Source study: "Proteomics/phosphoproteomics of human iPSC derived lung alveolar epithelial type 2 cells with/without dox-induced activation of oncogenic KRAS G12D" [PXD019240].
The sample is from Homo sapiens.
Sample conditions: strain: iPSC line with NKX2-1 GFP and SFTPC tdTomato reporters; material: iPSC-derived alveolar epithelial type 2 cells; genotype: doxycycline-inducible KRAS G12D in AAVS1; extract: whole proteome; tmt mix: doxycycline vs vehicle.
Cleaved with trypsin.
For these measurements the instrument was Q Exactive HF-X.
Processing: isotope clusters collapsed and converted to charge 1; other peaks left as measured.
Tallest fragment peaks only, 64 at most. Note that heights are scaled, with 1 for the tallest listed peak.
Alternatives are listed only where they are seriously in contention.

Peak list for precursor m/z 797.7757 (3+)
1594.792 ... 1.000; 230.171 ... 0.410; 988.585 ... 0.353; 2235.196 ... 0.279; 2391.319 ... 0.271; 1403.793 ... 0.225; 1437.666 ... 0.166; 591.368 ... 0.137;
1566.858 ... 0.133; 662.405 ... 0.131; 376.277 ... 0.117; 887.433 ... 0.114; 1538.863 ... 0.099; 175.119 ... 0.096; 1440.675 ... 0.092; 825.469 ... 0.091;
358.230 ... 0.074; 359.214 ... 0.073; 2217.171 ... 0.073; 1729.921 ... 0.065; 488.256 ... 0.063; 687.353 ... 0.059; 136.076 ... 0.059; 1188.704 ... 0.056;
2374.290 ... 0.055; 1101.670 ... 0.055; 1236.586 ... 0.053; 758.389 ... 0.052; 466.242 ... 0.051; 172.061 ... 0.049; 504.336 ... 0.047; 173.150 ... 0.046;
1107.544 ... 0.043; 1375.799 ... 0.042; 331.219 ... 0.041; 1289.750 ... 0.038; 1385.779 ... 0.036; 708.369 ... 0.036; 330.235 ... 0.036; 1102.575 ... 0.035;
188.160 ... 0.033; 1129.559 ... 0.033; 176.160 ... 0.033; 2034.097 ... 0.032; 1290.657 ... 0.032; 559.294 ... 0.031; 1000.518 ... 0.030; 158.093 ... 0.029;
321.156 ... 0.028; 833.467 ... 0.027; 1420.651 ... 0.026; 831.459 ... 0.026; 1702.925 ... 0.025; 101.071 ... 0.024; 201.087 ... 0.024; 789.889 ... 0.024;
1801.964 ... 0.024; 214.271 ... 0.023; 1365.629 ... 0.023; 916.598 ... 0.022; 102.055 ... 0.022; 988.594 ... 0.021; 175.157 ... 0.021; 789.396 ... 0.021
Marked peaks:
376.277  y1
504.336  y2
591.368  y3
662.405  y4
825.469  y5
1102.575  y7
1290.657  y9
2034.097  y14
358.230  b1
988.585  b5
1101.670  b6
1188.704  b7
1289.750  b8
1403.793  b9
1566.858  b10
1729.921  b11
1385.779  b9-H2O
330.235  a1
1375.799  a9
1538.863  a10
2391.319  parent
101.071  imm. Q
136.076  imm. Y
230.171  tag ion
Top hit: [+229.1629]-QTGK[+229.1629]DISTNYYASQK[+229.1629]
ID confidence: almost certain, 99%
Theoretical neutral mass: 2390.3050 Da
Error: +0.1 ppm
Matched intensity: 47%
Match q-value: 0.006
Protein match: Endoplasmin (HSP90B1, P14625)
Location: 668-682
Organism: Homo sapiens
Measured neutral mass: 2390.305 Da